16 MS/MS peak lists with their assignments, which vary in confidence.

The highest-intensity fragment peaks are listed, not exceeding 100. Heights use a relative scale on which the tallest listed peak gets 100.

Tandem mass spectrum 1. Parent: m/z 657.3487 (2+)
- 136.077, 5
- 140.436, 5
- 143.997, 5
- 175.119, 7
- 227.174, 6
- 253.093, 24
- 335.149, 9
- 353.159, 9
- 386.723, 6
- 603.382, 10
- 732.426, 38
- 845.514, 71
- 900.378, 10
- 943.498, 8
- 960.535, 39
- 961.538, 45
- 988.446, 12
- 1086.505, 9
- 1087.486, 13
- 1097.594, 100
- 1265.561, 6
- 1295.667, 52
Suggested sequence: TNHDIELTTLR at M+1 99%
Share of listed intensity explained: 72%
Explained peaks:
175.119,y1
253.093,internal HD
335.149,b3-H2O
353.159,b3
603.382,y5
732.426,y6
845.514,y7
960.535,y8
961.538,y8 M+1
1097.594,y9

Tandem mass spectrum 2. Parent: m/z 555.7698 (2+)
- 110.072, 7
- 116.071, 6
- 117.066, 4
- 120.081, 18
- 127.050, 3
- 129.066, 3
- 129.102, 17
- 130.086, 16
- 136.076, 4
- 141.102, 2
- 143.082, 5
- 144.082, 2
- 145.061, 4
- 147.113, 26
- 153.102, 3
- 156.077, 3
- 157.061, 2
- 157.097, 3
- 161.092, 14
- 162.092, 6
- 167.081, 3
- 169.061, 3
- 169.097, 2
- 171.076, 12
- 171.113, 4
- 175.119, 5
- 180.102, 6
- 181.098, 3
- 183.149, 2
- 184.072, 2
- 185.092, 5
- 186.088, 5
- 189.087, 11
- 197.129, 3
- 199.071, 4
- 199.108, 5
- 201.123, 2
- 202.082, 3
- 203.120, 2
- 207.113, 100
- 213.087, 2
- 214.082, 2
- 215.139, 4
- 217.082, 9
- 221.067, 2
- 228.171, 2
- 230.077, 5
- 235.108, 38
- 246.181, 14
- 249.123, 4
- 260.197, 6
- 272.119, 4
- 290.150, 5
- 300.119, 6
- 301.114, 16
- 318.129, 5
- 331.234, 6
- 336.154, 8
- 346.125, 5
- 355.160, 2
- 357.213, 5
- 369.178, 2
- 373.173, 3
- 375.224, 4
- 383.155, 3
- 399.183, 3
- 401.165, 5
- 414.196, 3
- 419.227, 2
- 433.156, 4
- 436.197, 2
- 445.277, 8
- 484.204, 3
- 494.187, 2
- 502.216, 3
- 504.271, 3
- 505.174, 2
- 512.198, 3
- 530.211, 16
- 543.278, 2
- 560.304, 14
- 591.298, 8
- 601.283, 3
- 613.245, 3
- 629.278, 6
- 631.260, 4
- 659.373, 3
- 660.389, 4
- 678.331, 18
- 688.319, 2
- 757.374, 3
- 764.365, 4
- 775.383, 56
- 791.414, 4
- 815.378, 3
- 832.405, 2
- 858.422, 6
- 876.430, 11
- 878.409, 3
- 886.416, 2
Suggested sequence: SFTPSSEEVK 99%
Mass error: +0.9 ppm | Share of listed intensity explained: 62% | Cleavage: one end was not made by the enzyme
Explained peaks:
120.081,Imm-F
129.102,y1-H2O
130.086,y1-NH3
147.113,y1
157.097,internal PS-CO
167.081,internal PS-H2O
171.113,internal TP-CO
181.098,internal TP-H2O
185.092,internal PS
189.087,internal SE-CO
199.071,internal SE-H2O
199.108,internal TP
207.113,a2
217.082,internal SE
228.171,y2-H2O
235.108,b2
246.181,y2
249.123,internal FT
336.154,b3
346.125,internal SEE
357.213,y3-H2O
373.173,internal TPSS
375.224,y3
401.165,internal PSSE
433.156,internal SSEE
504.271,y4
530.211,internal PSSEE
591.298,y5
629.278,internal PSSEEV
678.331,y6
757.374,y7-H2O
775.383,y7
858.422,y8-H2O
876.430,y8

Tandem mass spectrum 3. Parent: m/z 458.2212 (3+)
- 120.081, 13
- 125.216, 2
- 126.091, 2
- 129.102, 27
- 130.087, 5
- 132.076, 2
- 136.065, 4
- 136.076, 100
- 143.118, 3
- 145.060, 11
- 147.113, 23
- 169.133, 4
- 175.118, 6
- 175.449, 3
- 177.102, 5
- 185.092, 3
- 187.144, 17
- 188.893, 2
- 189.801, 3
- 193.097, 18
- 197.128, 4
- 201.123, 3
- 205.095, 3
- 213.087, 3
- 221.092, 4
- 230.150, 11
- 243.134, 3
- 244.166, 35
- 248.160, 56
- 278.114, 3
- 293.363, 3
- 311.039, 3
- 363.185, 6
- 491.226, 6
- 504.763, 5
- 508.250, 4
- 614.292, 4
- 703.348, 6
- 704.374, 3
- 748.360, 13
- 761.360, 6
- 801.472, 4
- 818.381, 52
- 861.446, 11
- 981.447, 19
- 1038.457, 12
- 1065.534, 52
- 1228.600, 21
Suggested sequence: SGYGFINRN(deam)DTK 60%; alternatively SGYGFIN(deam)RNDTK 35%
Too few site-determining ions to place the modification firmly.
Explained peaks, taking the likeliest candidate:
120.081,Imm-F
129.102,y1-H2O
130.087,y1-NH3
136.076,Imm-Y
145.060,b2
147.113,y1
193.097,internal GY-CO
221.092,internal GY
230.150,y2-H2O
248.160,y2
278.114,internal GYG
363.185,y3
504.763,y8²⁺
748.360,y6
861.446,y7
1065.534,y9
1228.600,y10

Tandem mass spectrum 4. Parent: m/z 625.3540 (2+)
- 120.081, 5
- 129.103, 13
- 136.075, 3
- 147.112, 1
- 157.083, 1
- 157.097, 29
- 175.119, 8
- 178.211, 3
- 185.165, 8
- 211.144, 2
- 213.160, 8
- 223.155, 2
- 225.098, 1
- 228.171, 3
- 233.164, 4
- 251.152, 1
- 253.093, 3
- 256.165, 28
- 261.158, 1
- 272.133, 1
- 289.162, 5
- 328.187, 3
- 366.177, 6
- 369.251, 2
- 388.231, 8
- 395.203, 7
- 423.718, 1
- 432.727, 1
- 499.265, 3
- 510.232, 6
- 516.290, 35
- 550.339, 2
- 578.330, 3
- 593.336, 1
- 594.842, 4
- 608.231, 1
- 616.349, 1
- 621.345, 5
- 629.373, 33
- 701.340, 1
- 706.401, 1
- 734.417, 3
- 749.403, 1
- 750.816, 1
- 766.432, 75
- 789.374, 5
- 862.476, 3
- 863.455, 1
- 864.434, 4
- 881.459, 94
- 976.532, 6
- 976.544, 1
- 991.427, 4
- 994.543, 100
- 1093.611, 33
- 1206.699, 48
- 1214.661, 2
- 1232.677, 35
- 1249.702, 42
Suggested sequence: (carb)-LVIDHIQVNR 85%; alternatively something unlisted 15%
Mass error: -0.3 ppm | Share of listed intensity explained: 79%
Explained peaks:
129.103,a1
157.097,b1
175.119,y1
185.165,internal VI-CO
213.160,internal VI
223.155,internal HI-CO
225.098,internal DH-CO
228.171,a2
251.152,internal HI
253.093,internal DH
256.165,b2
272.133,y2-NH3
289.162,y2
328.187,internal VID
366.177,internal IDH
369.251,b3
388.231,y3
499.265,y4-NH3
516.290,y4
616.349,precursor-H2O²⁺
629.373,y5
734.417,b6
749.403,y6-NH3
766.432,y6
862.476,b7
863.455,y7-H2O
864.434,y7-NH3
881.459,y7
976.532,y8-H2O
994.543,y8
1093.611,y9
1249.702,precursor

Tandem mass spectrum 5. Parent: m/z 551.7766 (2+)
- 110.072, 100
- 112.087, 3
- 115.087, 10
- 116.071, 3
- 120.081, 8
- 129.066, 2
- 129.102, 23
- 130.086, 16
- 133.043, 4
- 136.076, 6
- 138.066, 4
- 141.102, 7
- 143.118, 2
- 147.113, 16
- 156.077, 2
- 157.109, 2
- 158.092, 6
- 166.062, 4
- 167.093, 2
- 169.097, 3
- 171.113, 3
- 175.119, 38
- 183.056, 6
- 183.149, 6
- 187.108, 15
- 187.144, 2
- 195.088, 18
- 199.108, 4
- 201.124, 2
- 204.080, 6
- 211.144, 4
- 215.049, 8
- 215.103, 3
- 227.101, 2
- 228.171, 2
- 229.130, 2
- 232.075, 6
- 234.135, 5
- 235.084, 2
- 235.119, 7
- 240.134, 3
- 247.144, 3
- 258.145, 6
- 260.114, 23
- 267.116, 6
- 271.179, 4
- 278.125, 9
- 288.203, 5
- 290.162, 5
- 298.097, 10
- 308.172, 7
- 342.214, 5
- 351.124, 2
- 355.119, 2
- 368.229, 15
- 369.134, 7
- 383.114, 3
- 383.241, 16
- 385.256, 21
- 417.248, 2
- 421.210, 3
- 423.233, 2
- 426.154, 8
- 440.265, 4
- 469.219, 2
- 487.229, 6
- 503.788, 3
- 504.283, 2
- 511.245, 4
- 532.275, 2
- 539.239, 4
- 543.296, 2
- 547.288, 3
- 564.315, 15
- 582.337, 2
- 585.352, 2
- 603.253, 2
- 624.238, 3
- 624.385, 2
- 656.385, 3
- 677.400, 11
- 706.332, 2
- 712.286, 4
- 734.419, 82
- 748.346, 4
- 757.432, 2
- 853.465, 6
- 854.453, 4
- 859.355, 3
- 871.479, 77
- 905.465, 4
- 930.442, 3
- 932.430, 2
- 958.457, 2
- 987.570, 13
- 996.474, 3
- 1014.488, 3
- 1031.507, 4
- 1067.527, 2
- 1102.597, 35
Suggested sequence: no reliable match

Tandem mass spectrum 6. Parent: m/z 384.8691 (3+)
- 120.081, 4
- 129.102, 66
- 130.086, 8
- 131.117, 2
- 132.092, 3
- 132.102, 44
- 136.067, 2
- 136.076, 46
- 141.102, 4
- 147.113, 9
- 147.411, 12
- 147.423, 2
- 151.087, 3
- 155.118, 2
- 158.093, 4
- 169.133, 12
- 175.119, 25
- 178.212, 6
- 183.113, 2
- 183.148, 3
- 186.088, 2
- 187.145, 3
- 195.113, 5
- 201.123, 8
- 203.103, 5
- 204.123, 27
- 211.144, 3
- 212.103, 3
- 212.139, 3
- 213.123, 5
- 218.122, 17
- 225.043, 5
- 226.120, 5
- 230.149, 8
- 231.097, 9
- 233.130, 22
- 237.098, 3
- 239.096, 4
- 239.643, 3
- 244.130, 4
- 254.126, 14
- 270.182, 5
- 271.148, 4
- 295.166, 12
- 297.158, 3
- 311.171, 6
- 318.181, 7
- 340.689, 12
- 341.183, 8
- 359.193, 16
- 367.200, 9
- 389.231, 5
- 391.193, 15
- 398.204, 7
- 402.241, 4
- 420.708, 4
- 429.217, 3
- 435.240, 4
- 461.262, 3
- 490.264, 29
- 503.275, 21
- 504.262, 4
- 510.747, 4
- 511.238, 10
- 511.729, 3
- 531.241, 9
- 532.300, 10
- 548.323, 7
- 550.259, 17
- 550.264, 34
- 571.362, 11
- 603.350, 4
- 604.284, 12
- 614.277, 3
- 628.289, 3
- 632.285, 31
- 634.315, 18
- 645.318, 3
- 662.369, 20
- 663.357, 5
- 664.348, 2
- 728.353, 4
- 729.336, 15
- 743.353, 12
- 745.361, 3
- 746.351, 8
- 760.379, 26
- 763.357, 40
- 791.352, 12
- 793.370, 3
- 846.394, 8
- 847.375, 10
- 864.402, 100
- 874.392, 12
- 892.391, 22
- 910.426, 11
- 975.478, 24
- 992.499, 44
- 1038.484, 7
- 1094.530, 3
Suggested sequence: KTEMNRPYL at M+1 99%
Share of listed intensity explained: 20%
Explained peaks:
132.102,y1
136.076,Imm-Y
212.139,b2-H2O
213.123,b2-NH3
230.149,b2
295.166,y2
341.183,b3-H2O
359.193,b3
420.708,b7-NH3²⁺
429.217,b7²⁺
510.747,b8²⁺
548.323,y4
604.284,b5
662.369,y5
743.353,b6-NH3
760.379,b6

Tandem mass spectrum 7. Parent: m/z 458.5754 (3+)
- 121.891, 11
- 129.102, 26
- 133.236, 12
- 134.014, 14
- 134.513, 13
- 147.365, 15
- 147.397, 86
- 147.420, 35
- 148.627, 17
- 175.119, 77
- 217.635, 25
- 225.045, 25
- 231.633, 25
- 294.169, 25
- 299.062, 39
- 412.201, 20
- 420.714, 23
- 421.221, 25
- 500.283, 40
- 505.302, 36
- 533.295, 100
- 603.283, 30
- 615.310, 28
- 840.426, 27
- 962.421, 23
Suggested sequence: RHPAAPQDLPDR at M+1 99%
Share of listed intensity explained: 50%
Explained peaks:
175.119,y1
231.633,b4²⁺
294.169,b2
412.201,y7-NH3²⁺
420.714,y7²⁺
500.283,y4
505.302,a5
533.295,b5
615.310,y5
840.426,y7

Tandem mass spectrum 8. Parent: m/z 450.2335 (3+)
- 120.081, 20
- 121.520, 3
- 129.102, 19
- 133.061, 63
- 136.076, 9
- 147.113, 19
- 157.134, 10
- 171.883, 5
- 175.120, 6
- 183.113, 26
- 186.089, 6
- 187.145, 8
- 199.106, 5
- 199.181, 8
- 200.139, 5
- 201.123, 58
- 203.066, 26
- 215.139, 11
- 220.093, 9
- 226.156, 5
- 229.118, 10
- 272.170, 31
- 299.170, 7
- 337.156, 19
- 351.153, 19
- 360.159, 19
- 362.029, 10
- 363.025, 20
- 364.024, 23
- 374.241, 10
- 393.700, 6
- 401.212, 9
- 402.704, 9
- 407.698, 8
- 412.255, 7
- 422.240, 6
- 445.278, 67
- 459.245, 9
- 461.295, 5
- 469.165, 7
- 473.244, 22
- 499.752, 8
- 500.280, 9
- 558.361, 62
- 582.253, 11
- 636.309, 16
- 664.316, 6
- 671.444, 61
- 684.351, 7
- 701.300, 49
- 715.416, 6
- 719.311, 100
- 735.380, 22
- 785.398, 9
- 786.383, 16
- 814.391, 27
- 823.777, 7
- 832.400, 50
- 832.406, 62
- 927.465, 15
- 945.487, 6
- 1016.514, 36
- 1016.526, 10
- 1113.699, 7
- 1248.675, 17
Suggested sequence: ESDHIHIIALSN 99%
Mass error: +0.3 ppm | Share of listed intensity explained: 38% | Cleavage: one end was not made by the enzyme
Explained peaks:
133.061,y1
203.066,y2-NH3
220.093,y2
351.153,b6-H2O²⁺
360.159,b6²⁺
407.698,b7-H2O²⁺
469.165,b4
473.244,b8²⁺
499.752,b9-H2O²⁺
582.253,b5
701.300,b6-H2O
719.311,b6
814.391,b7-H2O
832.400,b7
927.465,b8-H2O
945.487,b8
1016.514,b9

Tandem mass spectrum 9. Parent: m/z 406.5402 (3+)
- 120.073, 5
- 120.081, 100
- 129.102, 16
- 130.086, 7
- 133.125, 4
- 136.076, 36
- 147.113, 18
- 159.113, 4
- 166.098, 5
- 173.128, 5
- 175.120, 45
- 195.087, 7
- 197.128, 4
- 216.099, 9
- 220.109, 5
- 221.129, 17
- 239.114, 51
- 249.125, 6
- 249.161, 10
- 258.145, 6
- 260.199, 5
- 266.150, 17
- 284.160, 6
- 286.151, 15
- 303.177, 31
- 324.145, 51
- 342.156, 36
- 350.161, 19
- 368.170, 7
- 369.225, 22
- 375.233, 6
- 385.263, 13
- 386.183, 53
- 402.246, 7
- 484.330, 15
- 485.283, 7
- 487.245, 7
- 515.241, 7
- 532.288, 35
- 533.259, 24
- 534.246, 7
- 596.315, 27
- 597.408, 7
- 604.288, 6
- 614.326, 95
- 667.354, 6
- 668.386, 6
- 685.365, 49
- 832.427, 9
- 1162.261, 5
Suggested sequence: HTFFAET(-h2o)VQR 85%; alternatively HTFFAE(-h2o)TVQR 5%
Too few site-determining ions to place the modification firmly.
Mass error: -0.1 ppm | Share of listed intensity explained: 56%
Explained peaks, taking the likeliest candidate:
120.081,Imm-F
175.120,y1
221.129,internal TF-CO
239.114,b2
249.125,internal TF
286.151,y2-NH3
303.177,y2
368.170,b3-H2O
386.183,b3
402.246,y3
485.283,y4
515.241,b4-H2O
596.315,y5-H2O
604.288,b5
614.326,y5
667.354,y6-H2O
685.365,y6
832.427,y7

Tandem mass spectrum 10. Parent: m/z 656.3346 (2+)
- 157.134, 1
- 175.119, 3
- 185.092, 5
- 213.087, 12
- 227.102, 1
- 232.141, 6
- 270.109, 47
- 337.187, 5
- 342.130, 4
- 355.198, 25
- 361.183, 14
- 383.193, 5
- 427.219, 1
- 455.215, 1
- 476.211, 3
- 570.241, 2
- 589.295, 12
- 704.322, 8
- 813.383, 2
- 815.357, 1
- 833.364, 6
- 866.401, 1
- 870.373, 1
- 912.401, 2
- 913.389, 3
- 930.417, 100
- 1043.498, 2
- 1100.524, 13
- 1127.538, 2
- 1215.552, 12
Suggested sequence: unassigned

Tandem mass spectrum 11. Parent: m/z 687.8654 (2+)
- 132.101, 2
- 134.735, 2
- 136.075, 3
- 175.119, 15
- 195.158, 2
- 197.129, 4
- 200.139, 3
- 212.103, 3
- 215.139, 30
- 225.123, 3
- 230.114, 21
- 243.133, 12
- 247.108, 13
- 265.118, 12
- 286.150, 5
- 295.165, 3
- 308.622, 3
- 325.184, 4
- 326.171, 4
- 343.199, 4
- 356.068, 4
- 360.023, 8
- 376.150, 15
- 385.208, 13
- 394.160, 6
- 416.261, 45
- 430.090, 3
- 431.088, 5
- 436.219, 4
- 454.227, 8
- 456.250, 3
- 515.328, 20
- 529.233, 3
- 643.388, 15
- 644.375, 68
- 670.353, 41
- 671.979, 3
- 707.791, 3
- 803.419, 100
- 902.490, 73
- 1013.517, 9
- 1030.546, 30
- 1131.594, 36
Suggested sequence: ELTQVC(cam)QGALVR at M+1 99%
Share of listed intensity explained: 58%
Explained peaks:
175.119,y1
212.103,internal TQ-H2O
215.139,a2
225.123,b2-H2O
230.114,internal TQ
243.133,b2
325.184,internal LTQ-H2O
326.171,b3-H2O
343.199,internal LTQ
454.227,b4-H2O
515.328,y5
643.388,y6
803.419,y7
902.490,y8
1013.517,y9-NH3
1030.546,y9
1131.594,y10

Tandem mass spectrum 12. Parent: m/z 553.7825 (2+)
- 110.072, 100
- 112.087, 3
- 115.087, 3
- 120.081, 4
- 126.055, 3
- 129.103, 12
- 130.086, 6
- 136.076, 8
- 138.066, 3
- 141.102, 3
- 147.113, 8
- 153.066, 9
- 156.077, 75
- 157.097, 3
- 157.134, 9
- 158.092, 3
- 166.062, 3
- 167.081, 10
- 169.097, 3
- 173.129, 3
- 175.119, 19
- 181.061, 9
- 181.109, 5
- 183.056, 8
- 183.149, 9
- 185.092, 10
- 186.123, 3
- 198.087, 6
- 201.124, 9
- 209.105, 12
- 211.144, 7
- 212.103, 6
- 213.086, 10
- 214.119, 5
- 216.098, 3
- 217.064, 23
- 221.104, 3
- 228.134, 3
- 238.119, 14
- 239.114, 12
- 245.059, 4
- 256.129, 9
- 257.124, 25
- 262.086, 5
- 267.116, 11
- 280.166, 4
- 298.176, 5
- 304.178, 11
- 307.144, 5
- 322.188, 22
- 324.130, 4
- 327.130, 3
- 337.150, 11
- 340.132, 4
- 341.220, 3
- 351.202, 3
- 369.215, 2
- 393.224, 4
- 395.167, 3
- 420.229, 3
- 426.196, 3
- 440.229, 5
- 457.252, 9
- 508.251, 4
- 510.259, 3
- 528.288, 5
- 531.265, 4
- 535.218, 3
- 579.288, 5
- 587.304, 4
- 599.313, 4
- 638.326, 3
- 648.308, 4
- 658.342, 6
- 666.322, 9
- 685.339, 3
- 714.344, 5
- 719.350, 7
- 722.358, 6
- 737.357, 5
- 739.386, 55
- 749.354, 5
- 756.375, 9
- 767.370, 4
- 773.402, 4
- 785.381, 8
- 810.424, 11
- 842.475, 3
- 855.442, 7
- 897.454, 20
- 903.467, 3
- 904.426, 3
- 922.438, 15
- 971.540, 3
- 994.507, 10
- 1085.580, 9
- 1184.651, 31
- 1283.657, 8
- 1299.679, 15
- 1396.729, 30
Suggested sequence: ALHADASALTH 99%
Mass error: -1.1 ppm | Share of listed intensity explained: 37% | Cleavage: one end was not made by the enzyme
Explained peaks:
110.072,Imm-H
138.066,y1-H2O
156.077,y1
157.134,a2
239.114,y2-H2O
257.124,y2
304.178,b3-H2O
322.188,b3
324.130,internal HAD
393.224,b4
395.167,internal HADA
508.251,b5
579.288,b6
599.313,y6
638.326,a7
648.308,b7-H2O
666.322,b7
714.344,y7
719.350,b8-H2O
737.357,b8
767.370,y8-H2O
785.381,y8
904.426,y9-H2O
922.438,y9

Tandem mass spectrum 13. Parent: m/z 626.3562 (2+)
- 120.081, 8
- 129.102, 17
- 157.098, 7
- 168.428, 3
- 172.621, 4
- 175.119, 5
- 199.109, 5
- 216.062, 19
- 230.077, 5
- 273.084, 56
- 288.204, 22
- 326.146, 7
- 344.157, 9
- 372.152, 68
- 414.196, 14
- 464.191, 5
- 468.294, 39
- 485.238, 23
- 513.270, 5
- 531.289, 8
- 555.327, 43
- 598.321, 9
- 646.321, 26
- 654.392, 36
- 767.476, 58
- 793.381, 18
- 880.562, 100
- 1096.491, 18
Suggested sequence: (carb)-GDGVILVSPPVR 85%; alternatively something unlisted 15%
Mass error: -0.4 ppm | Share of listed intensity explained: 77%
Explained peaks:
129.102,internal GV-CO
157.098,internal GV
175.119,y1
216.062,b2
273.084,b3
344.157,a4
372.152,b4
468.294,y4
485.238,b5
555.327,y5
598.321,b6
654.392,y6
767.476,y7
880.562,y8

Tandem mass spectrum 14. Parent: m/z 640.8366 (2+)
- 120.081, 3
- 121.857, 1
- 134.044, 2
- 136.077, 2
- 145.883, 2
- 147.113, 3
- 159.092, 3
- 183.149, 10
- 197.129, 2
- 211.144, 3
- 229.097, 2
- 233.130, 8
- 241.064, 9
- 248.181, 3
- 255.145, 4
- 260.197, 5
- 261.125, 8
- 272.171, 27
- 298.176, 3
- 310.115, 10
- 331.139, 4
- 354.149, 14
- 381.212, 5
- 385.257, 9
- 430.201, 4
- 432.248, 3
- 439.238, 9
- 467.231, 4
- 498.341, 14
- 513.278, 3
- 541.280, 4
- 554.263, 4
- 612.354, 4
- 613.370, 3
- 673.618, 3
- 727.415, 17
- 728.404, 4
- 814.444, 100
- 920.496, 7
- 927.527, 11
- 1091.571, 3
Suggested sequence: C(pyrocam)PLISNDILPR 75%; alternatively something unlisted 25%
Explained peaks:
183.149,internal PL-CO
211.144,internal PL
241.064,b2
255.145,y2-NH3
272.171,y2
354.149,b3
385.257,y3
439.238,a4
467.231,b4
498.341,y4
554.263,b5
613.370,y5
727.415,y6
814.444,y7
927.527,y8

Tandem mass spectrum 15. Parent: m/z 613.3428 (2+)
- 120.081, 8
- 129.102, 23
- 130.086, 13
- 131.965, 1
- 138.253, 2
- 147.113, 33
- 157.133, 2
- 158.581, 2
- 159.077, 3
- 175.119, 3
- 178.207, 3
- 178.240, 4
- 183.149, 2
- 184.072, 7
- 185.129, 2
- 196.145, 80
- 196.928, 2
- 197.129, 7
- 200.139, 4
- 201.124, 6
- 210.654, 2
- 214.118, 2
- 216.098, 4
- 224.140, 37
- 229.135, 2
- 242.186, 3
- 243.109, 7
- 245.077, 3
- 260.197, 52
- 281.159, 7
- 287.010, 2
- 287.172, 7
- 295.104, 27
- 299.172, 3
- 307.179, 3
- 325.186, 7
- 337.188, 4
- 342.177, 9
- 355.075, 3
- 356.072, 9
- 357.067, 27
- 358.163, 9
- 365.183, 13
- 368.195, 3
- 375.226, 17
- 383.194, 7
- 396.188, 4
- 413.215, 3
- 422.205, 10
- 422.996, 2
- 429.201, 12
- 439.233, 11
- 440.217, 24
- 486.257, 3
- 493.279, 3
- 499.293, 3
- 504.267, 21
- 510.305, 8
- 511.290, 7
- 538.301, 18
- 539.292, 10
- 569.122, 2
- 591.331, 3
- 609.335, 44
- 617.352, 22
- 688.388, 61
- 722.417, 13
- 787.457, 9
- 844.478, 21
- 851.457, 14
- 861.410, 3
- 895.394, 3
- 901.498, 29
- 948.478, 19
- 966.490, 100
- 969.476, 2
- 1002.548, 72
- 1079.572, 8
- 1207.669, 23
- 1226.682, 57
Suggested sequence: no reliable match

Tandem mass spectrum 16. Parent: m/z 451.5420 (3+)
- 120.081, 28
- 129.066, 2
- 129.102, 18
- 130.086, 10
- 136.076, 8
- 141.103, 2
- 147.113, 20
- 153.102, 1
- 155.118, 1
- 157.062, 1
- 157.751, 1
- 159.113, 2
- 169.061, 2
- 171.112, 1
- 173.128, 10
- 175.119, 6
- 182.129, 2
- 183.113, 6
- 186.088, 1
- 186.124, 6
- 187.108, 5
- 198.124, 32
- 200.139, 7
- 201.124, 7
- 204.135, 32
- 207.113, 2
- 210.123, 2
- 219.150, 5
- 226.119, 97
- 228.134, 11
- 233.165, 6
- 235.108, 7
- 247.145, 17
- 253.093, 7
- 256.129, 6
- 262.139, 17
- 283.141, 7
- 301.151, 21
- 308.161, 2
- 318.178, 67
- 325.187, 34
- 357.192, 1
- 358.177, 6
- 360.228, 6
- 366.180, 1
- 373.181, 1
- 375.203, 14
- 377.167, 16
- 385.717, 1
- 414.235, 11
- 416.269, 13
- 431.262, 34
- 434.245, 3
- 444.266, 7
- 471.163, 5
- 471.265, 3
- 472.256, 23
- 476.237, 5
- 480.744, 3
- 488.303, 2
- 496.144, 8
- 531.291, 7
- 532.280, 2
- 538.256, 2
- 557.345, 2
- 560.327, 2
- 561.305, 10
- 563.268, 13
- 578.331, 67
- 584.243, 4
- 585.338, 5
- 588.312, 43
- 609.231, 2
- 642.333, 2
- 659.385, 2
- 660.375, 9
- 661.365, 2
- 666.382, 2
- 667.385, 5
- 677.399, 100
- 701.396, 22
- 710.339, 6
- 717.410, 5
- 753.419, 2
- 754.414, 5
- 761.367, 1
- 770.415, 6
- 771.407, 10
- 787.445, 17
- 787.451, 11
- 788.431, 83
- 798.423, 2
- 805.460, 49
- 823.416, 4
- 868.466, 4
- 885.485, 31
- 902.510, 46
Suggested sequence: NYDHLFSVN(deam)DK 90%
Mass error: -0.2 ppm | Share of listed intensity explained: 12%
Explained peaks:
120.081,Imm-F
129.102,y1-H2O
130.086,y1-NH3
136.076,Imm-Y
147.113,y1
262.139,y2
377.167,y3
476.237,y4
480.744,y8²⁺
538.256,y9²⁺
563.268,y5
710.339,y6
823.416,y7

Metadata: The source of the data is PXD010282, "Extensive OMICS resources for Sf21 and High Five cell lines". Organisms in this study: Spodoptera frugiperda and Trichoplusia ni. Protein digestion was performed with trypsin. Charge deconvolution was applied to those fragments whose charge was readable.